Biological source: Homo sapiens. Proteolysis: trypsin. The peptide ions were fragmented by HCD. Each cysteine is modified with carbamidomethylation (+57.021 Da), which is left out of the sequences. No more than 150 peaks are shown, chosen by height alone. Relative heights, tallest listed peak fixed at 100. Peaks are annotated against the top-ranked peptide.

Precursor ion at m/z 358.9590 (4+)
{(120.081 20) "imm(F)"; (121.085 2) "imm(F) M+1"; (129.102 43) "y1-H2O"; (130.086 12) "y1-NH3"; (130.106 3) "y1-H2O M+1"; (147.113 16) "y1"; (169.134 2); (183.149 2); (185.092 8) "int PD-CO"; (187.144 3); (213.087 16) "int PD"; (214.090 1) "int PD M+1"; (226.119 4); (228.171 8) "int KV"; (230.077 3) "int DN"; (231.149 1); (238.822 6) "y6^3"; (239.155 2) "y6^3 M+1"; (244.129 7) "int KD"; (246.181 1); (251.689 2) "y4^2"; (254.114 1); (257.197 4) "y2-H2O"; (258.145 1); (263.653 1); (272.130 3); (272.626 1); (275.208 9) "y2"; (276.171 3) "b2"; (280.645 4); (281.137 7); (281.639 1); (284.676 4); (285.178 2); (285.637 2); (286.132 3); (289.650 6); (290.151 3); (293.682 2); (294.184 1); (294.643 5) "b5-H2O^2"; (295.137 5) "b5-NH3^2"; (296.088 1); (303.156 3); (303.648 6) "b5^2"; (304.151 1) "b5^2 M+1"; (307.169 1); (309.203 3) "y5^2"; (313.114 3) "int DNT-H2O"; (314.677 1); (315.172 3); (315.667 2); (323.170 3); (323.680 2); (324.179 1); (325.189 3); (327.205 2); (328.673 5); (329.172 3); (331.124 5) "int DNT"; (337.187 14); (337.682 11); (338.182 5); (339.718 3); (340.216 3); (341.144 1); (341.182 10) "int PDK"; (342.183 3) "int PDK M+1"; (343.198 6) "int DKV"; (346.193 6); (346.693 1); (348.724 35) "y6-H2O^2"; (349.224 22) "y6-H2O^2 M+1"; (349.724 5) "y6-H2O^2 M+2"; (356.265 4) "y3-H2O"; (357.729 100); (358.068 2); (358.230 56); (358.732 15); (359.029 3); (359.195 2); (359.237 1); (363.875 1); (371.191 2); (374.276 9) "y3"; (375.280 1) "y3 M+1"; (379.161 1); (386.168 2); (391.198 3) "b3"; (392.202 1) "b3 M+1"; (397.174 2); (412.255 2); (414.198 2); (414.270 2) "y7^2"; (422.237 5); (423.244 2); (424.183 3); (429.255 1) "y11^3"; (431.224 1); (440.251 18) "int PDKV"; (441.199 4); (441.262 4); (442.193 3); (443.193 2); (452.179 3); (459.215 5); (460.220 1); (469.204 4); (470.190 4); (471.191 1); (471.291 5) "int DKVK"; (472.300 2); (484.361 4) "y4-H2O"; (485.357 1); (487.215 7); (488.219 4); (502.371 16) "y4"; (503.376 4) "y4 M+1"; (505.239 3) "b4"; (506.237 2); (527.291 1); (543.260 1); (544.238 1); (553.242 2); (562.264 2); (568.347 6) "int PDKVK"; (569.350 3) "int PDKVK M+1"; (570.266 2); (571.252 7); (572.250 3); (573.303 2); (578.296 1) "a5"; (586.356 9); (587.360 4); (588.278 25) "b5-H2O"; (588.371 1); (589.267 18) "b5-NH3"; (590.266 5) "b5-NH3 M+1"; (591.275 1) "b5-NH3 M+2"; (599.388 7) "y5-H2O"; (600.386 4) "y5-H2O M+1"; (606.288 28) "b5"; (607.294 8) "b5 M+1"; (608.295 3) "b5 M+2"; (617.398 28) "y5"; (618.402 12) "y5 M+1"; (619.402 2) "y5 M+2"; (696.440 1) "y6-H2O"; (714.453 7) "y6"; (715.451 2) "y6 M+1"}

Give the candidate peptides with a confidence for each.
* FKDNTIPDKVKK (0.99)